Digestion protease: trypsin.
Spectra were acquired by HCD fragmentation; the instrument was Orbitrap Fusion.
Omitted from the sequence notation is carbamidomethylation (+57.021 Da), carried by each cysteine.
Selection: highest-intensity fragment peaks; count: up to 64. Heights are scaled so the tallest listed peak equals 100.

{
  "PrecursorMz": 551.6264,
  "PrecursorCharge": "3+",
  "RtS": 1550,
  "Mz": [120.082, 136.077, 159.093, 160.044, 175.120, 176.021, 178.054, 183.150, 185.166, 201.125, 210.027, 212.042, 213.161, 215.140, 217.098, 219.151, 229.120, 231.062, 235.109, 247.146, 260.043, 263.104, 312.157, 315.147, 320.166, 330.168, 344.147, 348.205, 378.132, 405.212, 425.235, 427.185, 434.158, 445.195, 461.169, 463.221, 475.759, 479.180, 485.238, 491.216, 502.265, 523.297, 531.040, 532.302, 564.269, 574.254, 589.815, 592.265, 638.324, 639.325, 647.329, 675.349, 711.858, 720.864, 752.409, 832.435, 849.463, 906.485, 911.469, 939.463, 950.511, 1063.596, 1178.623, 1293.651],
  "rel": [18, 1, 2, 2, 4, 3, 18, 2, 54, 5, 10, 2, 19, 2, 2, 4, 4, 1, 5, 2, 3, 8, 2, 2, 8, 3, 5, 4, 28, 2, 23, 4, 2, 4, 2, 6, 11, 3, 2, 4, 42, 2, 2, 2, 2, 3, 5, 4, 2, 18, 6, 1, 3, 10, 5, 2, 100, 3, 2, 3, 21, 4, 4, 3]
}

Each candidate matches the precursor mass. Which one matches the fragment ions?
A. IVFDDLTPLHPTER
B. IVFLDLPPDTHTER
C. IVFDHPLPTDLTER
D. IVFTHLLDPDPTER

A
Matched fragment ions of the b and y series: 18 for A, 7 for B, 9 for C and 8 for D.

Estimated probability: 99%
Fragment ions: 849.463: y7; 185.166: a2; 502.265: y4; 378.132: internal-FDD; 425.235: y7++; 950.511: y8; 213.161: b2; 120.082: imm(F); 639.325: y5; 475.759: y8++; 720.864: y12++; 263.104: internal-FD; 320.166: y5++; 647.329: y11++; 752.409: y6; 589.815: y10++; 235.109: internal-FD-CO; 201.125: internal-DL-CO; 344.147: internal-DDL; 175.120: y1; 1178.623: y10; 348.205: internal-PLH; 445.195: internal-DDLT; 229.120: internal-DL; 219.151: internal-VF-CO; 1063.596: y9; 491.216: internal-FDDL; 330.168: internal-DLT; 1293.651: y11; 711.858: y12-H2O++; 832.435: y7-NH3; 215.140: internal-LT; 523.297: y9-H2O++; 532.302: y9++; 485.238: y4-NH3; 638.324: y11-H2O++; 405.212: y3; 312.157: internal-DLT-H2O; 247.146: internal-VF; 675.349: internal-PLHPTE; 231.062: internal-DD